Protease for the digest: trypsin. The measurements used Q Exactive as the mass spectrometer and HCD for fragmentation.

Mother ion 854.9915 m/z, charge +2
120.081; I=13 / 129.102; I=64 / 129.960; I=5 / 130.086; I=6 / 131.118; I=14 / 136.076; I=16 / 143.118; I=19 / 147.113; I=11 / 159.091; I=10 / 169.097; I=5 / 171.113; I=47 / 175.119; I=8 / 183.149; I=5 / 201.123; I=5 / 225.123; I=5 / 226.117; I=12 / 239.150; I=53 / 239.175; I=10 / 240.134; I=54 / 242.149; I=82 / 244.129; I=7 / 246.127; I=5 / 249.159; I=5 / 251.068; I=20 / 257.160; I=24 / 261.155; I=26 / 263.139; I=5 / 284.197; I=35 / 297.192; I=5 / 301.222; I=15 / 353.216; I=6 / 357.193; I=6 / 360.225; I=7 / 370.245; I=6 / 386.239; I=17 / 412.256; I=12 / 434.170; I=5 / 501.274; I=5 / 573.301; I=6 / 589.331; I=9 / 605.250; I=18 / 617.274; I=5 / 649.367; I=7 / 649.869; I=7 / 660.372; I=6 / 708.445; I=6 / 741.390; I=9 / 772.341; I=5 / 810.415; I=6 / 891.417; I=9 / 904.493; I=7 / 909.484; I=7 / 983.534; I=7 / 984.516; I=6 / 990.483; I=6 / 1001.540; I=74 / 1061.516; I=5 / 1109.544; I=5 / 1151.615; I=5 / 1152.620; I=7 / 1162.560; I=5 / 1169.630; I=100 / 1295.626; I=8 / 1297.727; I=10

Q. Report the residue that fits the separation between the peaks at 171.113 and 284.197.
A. Observed 113.084, residue mass 113.084, matched to leucine or isoleucine (L/I).

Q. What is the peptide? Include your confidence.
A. AVIQKPAPPFAGTAVNK
Probability correct: 99%

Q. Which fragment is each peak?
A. {"1169.630": "y12", "242.149": "internal IQ", "1001.540": "y10", "129.102": "y1-H2O", "171.113": "b2", "284.197": "b3", "261.155": "y2", "257.160": "internal QK", "143.118": "a2", "120.081": "immonium F", "412.256": "b4", "147.113": "y1", "1297.727": "y13", "589.331": "y6", "649.869": "y13²⁺ iso1", "360.225": "y3", "983.534": "y10-H2O", "904.493": "y9", "649.367": "y13²⁺", "244.129": "y2-NH3", "1152.620": "y12-H2O iso1", "708.445": "b7", "130.086": "y1-NH3", "984.516": "y10-NH3", "660.372": "y7", "370.245": "internal IQK", "501.274": "y10²⁺", "297.192": "internal KPA", "169.097": "internal PA", "1151.615": "y12-H2O"}

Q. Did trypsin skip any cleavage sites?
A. None were missed.

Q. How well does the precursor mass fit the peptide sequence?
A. Since the calculated m/z is 854.9909, the error works out to +0.7 ppm.

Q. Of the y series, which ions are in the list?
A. y1, y2, y3, y6, y7, y9, y10, y12 and y13.